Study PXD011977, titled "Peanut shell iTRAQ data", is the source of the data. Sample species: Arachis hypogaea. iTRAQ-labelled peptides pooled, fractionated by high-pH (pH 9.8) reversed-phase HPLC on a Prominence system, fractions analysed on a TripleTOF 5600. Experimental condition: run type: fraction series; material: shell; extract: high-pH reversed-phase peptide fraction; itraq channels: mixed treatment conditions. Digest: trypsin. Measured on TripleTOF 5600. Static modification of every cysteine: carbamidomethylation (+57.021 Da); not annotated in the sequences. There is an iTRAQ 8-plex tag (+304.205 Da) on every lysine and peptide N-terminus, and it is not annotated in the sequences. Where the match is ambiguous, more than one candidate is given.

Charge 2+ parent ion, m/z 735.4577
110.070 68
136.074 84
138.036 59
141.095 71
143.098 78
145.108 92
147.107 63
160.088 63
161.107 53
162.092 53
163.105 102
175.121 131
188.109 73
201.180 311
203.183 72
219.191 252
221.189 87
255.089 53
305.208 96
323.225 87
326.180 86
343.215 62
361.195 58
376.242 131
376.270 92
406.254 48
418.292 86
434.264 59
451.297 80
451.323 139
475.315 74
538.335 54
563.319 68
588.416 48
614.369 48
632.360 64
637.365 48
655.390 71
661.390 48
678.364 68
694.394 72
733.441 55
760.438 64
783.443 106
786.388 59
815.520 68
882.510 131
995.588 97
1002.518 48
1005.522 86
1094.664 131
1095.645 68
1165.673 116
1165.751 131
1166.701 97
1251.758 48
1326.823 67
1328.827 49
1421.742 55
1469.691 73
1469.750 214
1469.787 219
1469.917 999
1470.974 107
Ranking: {"AVLVQVVNPAR": "99%"}
Mods: only the fixed ones; Cleavages seen: 7 of 10; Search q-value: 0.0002; Neutral mass: 1468.901 Da; Order not fixed by the main ion series: V6-N8, P9-A10
Peak annotations:
110.070 68 ?
136.074 84 ?
138.036 59 ?
141.095 71 ?
143.098 78 ?
145.108 92 ?
147.107 63 ?
160.088 63 ?
161.107 53 ?
162.092 53 ?
163.105 102 ?
175.121 131 y1
188.109 73 ?
201.180 311 ?
203.183 72 ?
219.191 252 ?
221.189 87 ?
255.089 53 ?
305.208 96 ?
323.225 87 ?
326.180 86 y3-17
343.215 62 y3
361.195 58 ?
376.242 131 b1
376.270 92 ?
406.254 48 ?
418.292 86 ?
434.264 59 ?
451.297 80 ?
451.323 139 ?
475.315 74 b2
538.335 54 ?
563.319 68 ?
588.416 48 ?
614.369 48 ?
632.360 64 ?
637.365 48 ?
655.390 71 y6
661.390 48 ?
678.364 68 ?
694.394 72 ?
733.441 55 ?
760.438 64 ?
783.443 106 y7
786.388 59 ?
815.520 68 b5
882.510 131 y8
995.588 97 y9
1002.518 48 ?
1005.522 86 ?
1094.664 131 y10
1095.645 68 ?
1165.673 116 ?
1165.751 131 ?
1166.701 97 ?
1251.758 48 ?
1326.823 67 ?
1328.827 49 ?
1421.742 55 ?
1469.691 73 ?
1469.750 214 ?
1469.787 219 ?
1469.917 999 ?
1470.974 107 ?